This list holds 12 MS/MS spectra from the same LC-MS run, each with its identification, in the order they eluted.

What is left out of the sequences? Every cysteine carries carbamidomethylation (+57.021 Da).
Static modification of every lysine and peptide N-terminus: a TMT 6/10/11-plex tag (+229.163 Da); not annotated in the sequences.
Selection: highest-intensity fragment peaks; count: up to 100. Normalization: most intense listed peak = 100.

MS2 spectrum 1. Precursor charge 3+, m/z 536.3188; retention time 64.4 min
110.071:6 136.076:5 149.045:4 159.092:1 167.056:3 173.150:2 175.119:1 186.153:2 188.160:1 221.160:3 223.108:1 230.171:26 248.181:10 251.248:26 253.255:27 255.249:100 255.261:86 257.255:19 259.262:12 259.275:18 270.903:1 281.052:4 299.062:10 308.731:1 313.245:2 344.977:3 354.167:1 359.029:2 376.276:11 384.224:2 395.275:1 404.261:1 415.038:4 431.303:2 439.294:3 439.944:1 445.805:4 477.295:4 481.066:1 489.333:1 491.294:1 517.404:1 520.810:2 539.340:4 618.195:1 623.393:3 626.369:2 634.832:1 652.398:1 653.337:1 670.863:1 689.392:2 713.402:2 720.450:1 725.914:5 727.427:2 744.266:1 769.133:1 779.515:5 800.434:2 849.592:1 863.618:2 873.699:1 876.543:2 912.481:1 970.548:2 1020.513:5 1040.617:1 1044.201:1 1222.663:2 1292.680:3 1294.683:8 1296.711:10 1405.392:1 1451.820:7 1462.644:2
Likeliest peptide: KGYSSSYK (fairly confident)
Precursor error: +0.7 ppm | Bond coverage: 6 of 7 | From protein: Uncharacterized protein (MGAL_10B069471, A0A8B6C1E0) | Organism: Mytilus galloprovincialis | Precursor neutral mass: 1605.935 Da | Residues whose order the peaks leave open: G2-Y3
Peak annotations: 136.076 [Imm-Y]; 230.171 [intact tag]; 376.276 [y1+]; 404.261 [b3++]; 491.294 [b5++]; 539.340 [y2+]; 626.369 [y3+]; 713.402 [y4+]; 779.515 [a3+]; 800.434 [y5+]; 876.543 [b4-H2O+]; 1020.513 [y7+]

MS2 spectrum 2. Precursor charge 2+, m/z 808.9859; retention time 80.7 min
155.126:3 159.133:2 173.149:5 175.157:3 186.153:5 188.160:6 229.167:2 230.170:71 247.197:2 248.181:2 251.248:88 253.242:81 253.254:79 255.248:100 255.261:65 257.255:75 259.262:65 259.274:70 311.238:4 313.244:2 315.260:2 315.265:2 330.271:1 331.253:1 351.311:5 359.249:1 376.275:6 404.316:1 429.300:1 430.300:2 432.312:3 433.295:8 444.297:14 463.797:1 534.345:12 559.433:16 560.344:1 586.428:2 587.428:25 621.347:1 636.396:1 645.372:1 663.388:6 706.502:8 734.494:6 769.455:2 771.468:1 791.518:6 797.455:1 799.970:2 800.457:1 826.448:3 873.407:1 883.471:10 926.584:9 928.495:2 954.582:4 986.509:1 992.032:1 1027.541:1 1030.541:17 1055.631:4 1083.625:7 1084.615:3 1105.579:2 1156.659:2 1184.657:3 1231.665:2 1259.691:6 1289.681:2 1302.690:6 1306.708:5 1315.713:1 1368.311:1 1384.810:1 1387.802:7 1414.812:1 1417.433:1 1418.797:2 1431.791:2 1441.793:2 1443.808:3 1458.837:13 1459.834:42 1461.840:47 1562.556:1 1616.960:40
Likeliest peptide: KFGYETGK (fairly confident)
Precursor error: +1.9 ppm | Bond coverage: 7 of 7 | Precursor neutral mass: 1615.957 Da | Residues whose order the peaks leave open: none
Peak annotations: 230.170 [intact tag]; 359.249 [y1-NH3+]; 376.275 [y1+]; 433.295 [y2+]; 534.345 [y3+]; 559.433 [a1+]; 587.428 [b1+]; 621.347 [b7++]; 645.372 [y4-H2O+]; 663.388 [y4+]; 706.502 [a2+]; 734.494 [b2+]; 791.518 [b3+]; 799.970 [prec-H2O++]; 826.448 [y5+]; 883.471 [y6+]; 926.584 [a4+]; 954.582 [b4+]; 1030.541 [y7+]; 1055.631 [a5+]; 1083.625 [b5+]; 1616.960 [prec+]

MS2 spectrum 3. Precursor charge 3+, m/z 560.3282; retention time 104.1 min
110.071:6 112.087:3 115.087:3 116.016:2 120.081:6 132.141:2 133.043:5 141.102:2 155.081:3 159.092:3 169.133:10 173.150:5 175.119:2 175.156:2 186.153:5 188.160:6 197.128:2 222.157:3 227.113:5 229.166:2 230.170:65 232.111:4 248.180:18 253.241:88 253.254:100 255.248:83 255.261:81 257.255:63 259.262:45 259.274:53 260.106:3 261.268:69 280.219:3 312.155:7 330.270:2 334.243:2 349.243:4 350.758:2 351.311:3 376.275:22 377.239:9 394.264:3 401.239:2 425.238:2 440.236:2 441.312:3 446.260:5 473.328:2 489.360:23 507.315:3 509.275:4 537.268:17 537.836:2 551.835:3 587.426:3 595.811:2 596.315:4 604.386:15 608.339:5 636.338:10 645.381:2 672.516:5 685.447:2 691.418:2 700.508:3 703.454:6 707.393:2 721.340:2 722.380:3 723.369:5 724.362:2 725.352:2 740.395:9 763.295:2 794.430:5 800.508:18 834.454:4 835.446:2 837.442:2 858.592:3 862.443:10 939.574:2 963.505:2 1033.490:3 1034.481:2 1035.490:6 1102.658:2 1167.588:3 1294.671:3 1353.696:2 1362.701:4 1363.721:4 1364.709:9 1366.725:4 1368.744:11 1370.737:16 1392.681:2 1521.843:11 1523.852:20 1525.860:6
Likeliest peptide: FCVSRPVDLK (fairly confident)
Precursor error: -0.8 ppm | Bond coverage: 9 of 9 | Precursor neutral mass: 1677.963 Da | Residues whose order the peaks leave open: none
Peak annotations: 112.087 [Imm-R-NH3]; 120.081 [Imm-F]; 133.043 [Imm-C(cam)]; 230.170 [intact tag]; 349.243 [a1+]; 376.275 [y1+]; 377.239 [b1+]; 440.236 [b5++]; 489.360 [y2+]; 509.275 [a2+]; 537.268 [b2+]; 595.811 [b8++]; 604.386 [y3+]; 608.339 [a3+]; 636.338 [b3+]; 685.447 [y4-H2O+]; 703.454 [y4+]; 723.369 [b4+]; 800.508 [y5+]; 862.443 [b5-NH3+]; 939.574 [y6-NH3+]

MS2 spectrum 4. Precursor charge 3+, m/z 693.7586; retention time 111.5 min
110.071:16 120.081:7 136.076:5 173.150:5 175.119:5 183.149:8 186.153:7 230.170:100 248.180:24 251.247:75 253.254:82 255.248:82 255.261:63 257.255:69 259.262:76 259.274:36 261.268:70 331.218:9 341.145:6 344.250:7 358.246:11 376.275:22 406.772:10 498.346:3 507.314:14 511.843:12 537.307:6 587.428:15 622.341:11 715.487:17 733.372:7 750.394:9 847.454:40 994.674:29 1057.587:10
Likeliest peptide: KQPPLPLPQDMK (confident)
Precursor error: +0.4 ppm | Bond coverage: 9 of 11 | From protein: Xaa-Pro dipeptidase (MGAL_10B024948, A0A8B6H1I8) | Organism: Mytilus galloprovincialis | Precursor neutral mass: 2078.254 Da | Residues whose order the peaks leave open: P4-L5, P6-L7
Peak annotations: 230.170 [intact tag]; 358.246 [b2++]; 376.275 [y1+]; 406.772 [b3++]; 507.314 [y2+]; 511.843 [b5++]; 587.428 [b1+]; 622.341 [y3+]; 715.487 [b2+]; 733.372 [y4-NH3+]; 750.394 [y4+]; 847.454 [y5+]; 1057.587 [y7+]

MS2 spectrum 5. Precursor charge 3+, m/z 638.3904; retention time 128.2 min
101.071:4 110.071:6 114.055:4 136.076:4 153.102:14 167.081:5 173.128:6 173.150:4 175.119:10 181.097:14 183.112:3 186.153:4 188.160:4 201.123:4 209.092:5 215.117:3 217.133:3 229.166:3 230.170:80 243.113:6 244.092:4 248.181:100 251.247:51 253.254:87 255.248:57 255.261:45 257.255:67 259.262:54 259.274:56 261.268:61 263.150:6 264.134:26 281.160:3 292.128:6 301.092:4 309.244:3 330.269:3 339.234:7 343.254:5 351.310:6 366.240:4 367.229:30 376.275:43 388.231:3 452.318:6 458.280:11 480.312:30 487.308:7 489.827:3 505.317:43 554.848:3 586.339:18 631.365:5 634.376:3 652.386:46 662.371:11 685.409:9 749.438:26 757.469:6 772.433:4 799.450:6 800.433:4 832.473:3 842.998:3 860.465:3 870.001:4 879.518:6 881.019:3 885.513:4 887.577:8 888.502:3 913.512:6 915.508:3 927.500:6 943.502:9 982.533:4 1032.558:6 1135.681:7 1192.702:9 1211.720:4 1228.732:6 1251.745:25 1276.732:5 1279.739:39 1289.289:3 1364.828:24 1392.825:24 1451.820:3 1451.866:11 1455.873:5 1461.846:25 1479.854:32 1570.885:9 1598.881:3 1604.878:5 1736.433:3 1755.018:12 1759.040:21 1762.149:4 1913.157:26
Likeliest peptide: IDQVNQVLELKR (fairly confident)
Precursor error: -0.9 ppm | Bond coverage: 8 of 11 | From protein: COP9 signalosome complex subunit 2 (MGAL_10B030826, A0A8B6E2A8) | Organism: Mytilus galloprovincialis | Precursor neutral mass: 1912.149 Da | Residues whose order the peaks leave open: L8-K11
Peak annotations: 101.071 [Imm-Q]; 175.119 [y1+]; 230.170 [intact tag]; 343.254 [b1+]; 458.280 [b2+]; 586.339 [b3+]; 685.409 [b4+]; 757.469 [y4-NH3+]; 799.450 [b5+]; 887.577 [y5+]; 927.500 [b6+]; 1211.720 [y8-NH3+]; 1455.873 [y10+]; 1913.157 [prec+]

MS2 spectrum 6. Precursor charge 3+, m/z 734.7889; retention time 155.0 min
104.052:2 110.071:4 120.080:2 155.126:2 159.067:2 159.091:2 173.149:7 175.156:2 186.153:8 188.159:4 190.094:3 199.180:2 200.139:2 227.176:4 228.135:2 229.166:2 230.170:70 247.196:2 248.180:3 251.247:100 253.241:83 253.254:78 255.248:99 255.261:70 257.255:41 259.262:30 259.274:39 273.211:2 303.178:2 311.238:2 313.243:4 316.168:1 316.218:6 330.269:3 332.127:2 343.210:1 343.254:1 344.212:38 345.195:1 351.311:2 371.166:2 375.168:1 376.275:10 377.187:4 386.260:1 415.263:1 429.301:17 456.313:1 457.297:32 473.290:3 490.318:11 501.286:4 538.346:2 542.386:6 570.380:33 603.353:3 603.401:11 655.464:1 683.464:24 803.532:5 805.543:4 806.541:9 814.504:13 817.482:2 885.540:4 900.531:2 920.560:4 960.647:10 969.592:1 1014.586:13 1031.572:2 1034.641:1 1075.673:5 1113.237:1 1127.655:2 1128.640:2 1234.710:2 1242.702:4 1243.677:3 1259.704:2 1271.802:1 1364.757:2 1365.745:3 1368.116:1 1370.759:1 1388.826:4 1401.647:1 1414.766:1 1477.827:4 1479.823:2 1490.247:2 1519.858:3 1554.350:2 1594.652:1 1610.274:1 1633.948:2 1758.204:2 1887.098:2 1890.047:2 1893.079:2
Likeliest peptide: NLLLMAEIDKLNK (confident)
Precursor error: +1.0 ppm | Bond coverage: 12 of 12 | From protein: VWFD domain-containing protein (MGAL_10B075027, A0A8B6DL53) | Organism: Mytilus galloprovincialis | Precursor neutral mass: 2201.345 Da | Residues whose order the peaks leave open: none
Peak annotations: 104.052 [Imm-M]; 230.170 [intact tag]; 316.168 [int. LMA]; 316.218 [a1+]; 332.127 [int. MAE]; 344.212 [b1+]; 376.275 [y1+]; 429.301 [a2+]; 457.297 [b2+]; 473.290 [y2-NH3+]; 490.318 [y2+]; 538.346 [y5++]; 542.386 [a3+]; 570.380 [b3+]; 603.401 [y3+]; 655.464 [a4+]; 683.464 [b4+]; 814.504 [b5+]; 885.540 [b6+]; 1014.586 [b7+]; 1242.702 [b9+]

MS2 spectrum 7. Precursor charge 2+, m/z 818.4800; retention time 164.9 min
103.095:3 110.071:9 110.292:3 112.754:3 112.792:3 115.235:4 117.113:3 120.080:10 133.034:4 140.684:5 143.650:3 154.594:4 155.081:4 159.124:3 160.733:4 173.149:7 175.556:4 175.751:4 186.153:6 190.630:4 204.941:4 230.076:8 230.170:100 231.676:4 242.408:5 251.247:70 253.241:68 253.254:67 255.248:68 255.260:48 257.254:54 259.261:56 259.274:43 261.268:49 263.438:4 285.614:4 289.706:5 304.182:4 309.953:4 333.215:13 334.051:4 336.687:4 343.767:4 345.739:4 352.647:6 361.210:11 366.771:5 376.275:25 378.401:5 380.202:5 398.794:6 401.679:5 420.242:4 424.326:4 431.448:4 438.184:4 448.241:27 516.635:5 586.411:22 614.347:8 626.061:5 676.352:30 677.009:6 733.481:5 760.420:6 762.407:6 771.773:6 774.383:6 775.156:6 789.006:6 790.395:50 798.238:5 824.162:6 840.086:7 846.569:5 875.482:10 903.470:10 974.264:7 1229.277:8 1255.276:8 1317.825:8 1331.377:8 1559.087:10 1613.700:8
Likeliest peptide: MSIDNIFPLK (confident)
Precursor error: -1.0 ppm | Bond coverage: 7 of 9 | From protein: Contactin associated protein-like 2 (MGAL_10B056265, A0A8B6CA87) | Organism: Mytilus galloprovincialis | Precursor neutral mass: 1634.945 Da | Residues whose order the peaks leave open: I3-D4, P8-L9
Peak annotations: 120.080 [Imm-F]; 230.170 [intact tag]; 333.215 [a1+]; 361.210 [b1+]; 376.275 [y1+]; 448.241 [b2+]; 586.411 [y3+]; 676.352 [b4+]; 733.481 [y4+]; 790.395 [b5+]; 846.569 [y5+]; 875.482 [a6+]; 903.470 [b6+]

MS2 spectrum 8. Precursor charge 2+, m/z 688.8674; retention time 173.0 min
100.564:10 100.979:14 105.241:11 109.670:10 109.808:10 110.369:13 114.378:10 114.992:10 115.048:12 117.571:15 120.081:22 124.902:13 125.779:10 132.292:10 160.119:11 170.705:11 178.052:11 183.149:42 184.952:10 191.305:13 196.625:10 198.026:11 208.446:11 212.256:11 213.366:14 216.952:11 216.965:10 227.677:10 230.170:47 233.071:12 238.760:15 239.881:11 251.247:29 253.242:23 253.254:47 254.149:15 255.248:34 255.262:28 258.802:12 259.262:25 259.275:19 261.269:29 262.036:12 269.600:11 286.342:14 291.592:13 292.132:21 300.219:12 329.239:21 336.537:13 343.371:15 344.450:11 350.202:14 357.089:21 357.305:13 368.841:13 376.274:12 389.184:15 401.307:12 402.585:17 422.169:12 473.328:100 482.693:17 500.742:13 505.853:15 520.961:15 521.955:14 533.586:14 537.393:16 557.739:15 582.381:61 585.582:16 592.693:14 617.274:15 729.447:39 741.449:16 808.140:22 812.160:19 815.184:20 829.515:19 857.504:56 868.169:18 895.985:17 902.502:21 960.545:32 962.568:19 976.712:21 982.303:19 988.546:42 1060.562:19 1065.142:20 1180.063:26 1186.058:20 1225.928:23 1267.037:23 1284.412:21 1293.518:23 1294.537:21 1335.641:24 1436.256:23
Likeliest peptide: VGPVFQMPIC (fairly confident)
Precursor error: +0.5 ppm | Bond coverage: 6 of 9 | From protein: Tektin (MGAL_10B037938, A0A8B6HQ37) | Organism: Mytilus galloprovincialis | Precursor neutral mass: 1375.720 Da | Residues whose order the peaks leave open: G2-V4, I9-C10
Peak annotations: 120.081 [Imm-F]; 230.170 [intact tag]; 292.132 [y2+]; 329.239 [b1+]; 389.184 [y3+]; 582.381 [b4+]; 729.447 [b5+]; 829.515 [a6+]; 857.504 [b6+]; 960.545 [a7+]; 988.546 [b7+]

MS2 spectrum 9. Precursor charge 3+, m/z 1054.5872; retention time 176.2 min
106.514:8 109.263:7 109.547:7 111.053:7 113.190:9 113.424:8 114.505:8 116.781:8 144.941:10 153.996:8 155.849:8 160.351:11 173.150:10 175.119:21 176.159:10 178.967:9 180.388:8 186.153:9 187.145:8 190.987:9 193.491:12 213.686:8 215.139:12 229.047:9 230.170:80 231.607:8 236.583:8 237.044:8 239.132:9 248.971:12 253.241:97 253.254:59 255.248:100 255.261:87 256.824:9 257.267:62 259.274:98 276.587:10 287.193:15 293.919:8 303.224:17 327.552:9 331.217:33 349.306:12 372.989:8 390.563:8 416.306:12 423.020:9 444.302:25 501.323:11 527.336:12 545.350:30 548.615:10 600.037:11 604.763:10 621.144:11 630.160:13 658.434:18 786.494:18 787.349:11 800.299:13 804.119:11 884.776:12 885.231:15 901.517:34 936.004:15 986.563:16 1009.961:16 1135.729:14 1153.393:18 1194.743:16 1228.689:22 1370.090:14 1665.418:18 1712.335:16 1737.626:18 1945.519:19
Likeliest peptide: TLTIQDTGVGMTKEEIIENLGTIAR (fairly confident)
Precursor error: -0.7 ppm | Bond coverage: 9 of 24 | From protein: Heat shock protein 75 kDa, mitochondrial (MGAL_10B063912, A0A8B6CAW2) | Organism: Mytilus galloprovincialis | Precursor neutral mass: 3160.740 Da | Residues whose order the peaks leave open: T7-E14, E15-I16, I17-A24
Peak annotations: 175.119 [y1+]; 230.170 [intact tag]; 303.224 [a1+]; 331.217 [b1+]; 416.306 [a2+]; 444.302 [b2+]; 527.336 [b3-H2O+]; 545.350 [b3+]; 658.434 [b4+]; 786.494 [b5+]; 901.517 [b6+]; 986.563 [y9+]; 1228.689 [y11+]

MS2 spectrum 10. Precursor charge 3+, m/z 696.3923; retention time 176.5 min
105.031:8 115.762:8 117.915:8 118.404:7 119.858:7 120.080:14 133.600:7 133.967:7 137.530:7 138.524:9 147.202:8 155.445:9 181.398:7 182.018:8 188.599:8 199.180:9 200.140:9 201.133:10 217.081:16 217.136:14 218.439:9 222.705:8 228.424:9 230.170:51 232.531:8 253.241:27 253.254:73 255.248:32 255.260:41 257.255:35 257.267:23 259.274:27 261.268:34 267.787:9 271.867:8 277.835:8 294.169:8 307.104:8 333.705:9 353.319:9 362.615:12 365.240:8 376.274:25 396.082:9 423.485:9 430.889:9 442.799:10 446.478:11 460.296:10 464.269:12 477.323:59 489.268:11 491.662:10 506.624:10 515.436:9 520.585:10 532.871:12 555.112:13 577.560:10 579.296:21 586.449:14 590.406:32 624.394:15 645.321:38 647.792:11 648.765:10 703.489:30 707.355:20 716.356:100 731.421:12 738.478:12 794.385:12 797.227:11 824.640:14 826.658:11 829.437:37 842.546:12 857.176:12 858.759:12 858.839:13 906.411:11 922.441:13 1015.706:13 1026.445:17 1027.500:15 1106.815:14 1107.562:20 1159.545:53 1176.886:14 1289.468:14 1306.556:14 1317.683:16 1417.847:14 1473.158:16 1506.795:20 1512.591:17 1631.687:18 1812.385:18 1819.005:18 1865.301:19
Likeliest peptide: AYDQSQLAIMLFTK (fairly confident)
Precursor error: +0.6 ppm | Bond coverage: 8 of 13 | From protein: Retinol dehydrogenase 13 (MGAL_10B057752, A0A8B6GH15) | Organism: Mytilus galloprovincialis | Precursor neutral mass: 2086.155 Da | Residues whose order the peaks leave open: A1-Y2, L7-L11
Peak annotations: 120.080 [Imm-F]; 230.170 [intact tag]; 376.274 [y1+]; 460.296 [y2-NH3+]; 464.269 [b2+]; 477.323 [y2+]; 579.296 [b3+]; 624.394 [y3+]; 707.355 [b4+]; 794.385 [b5+]; 922.441 [b6+]
Probably mixed in: NWDALSENIIIITK, 3+, precursor 696.74. Ions: 590.406 [y3+]; 645.321 [b3+]; 703.489 [y4+]; 716.356 [b4+]; 829.437 [b5+]

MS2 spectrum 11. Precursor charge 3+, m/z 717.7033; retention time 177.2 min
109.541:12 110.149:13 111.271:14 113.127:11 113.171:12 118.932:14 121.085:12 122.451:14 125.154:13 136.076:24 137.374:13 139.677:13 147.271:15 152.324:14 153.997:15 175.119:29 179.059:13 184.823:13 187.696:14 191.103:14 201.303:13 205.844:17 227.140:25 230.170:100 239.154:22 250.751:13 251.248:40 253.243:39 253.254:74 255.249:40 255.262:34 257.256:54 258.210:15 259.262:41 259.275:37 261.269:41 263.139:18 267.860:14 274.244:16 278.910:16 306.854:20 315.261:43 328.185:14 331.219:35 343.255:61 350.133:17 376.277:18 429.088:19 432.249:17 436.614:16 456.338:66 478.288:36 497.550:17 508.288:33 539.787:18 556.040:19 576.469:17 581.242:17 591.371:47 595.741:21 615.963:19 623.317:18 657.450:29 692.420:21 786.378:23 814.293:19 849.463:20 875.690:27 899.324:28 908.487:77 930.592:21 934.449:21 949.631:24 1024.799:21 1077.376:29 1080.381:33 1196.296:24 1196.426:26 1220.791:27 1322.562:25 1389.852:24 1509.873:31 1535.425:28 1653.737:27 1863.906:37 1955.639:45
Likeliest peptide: TFITTDVNPFYDSFVR (confident)
Precursor error: -0.3 ppm | Bond coverage: 9 of 15 | Precursor neutral mass: 2150.088 Da | Residues whose order the peaks leave open: T5-D6, V7-F10, S13-V15
Peak annotations: 136.076 [Imm-Y]; 175.119 [y1+]; 230.170 [intact tag]; 331.219 [b1+]; 478.288 [b2+]; 508.288 [y4+]; 591.371 [b3+]; 623.317 [y5+]; 692.420 [b4+]; 786.378 [y6+]; 908.487 [b6+]

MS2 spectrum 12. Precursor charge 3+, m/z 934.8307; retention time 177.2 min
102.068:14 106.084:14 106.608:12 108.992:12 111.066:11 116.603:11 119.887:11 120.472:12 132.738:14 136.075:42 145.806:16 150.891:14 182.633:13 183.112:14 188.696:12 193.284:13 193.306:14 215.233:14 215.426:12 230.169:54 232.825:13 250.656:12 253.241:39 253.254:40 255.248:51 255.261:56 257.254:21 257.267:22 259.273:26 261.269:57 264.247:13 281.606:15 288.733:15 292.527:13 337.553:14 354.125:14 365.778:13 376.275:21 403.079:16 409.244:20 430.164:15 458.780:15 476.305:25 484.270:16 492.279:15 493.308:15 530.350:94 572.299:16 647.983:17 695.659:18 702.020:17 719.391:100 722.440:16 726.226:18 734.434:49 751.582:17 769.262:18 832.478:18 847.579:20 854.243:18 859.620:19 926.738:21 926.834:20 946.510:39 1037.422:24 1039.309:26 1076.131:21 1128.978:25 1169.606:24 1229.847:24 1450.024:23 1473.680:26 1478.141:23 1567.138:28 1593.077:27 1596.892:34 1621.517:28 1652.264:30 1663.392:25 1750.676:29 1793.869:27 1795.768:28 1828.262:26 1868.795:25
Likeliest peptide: FVAGDISTNYLPSVYPDGFPGK (fairly confident)
Precursor error: +0.7 ppm | Bond coverage: 7 of 21 | Precursor neutral mass: 2801.470 Da | Residues whose order the peaks leave open: F1-V2, A3-D5, S7-Y15, P16-D17, G18-F19, P20-G21
Peak annotations: 136.075 [Imm-Y]; 230.169 [intact tag]; 376.275 [y1+]; 476.305 [b2+]; 530.350 [y3+]; 719.391 [b5+]; 734.434 [y5+]; 832.478 [b6+]; 946.510 [y7+]

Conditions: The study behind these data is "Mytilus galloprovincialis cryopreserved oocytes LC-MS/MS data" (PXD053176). Taxonomy: Mytilus galloprovincialis. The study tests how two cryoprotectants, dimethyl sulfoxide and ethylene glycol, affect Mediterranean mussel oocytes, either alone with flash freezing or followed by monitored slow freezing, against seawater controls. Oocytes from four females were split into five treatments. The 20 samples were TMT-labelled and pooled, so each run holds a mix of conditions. Experimental condition: material: oocytes; multiplexed conditions: seawater control, DMSO 1.5 M, ethylene glycol 1.5 M, each cryoprotectant with flash freezing or monitored slow freezing; fraction: 7. The proteins underwent trypsin digestion. Note that the instrument was LTQ Orbitrap Elite.